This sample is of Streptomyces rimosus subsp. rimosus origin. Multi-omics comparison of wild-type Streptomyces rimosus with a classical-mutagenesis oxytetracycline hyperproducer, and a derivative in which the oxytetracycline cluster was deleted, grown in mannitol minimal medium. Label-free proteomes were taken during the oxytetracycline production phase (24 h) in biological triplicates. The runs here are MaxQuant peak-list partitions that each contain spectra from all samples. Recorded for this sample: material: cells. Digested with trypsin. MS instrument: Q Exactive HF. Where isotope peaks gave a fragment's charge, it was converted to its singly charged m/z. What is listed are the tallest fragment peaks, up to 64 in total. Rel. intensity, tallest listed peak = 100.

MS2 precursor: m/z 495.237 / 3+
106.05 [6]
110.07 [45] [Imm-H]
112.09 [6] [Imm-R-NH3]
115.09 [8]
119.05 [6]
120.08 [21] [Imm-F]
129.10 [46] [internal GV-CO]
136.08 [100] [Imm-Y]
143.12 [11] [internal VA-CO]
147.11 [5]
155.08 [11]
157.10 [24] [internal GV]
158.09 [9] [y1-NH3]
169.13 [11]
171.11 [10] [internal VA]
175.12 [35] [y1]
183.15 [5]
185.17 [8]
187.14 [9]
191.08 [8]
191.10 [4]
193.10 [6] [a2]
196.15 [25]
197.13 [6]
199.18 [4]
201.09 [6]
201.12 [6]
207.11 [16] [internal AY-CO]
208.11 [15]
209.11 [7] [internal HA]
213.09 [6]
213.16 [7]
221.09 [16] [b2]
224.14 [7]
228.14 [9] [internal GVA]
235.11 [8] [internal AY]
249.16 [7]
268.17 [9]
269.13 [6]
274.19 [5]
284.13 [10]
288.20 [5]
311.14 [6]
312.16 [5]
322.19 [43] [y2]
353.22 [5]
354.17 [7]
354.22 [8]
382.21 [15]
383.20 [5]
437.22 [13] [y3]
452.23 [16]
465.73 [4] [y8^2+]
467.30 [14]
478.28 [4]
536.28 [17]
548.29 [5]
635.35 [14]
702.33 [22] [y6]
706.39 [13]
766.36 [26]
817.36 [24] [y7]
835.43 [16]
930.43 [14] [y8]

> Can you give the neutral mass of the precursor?
1482.689 Da = 3 × (m/z − 1.00728).

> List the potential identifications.
1. YGVAYLDGHADFR [99%]

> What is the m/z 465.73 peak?
m/z 465.73 = y8^2+; the last 8 residues (LDGHADFR), charge 2+.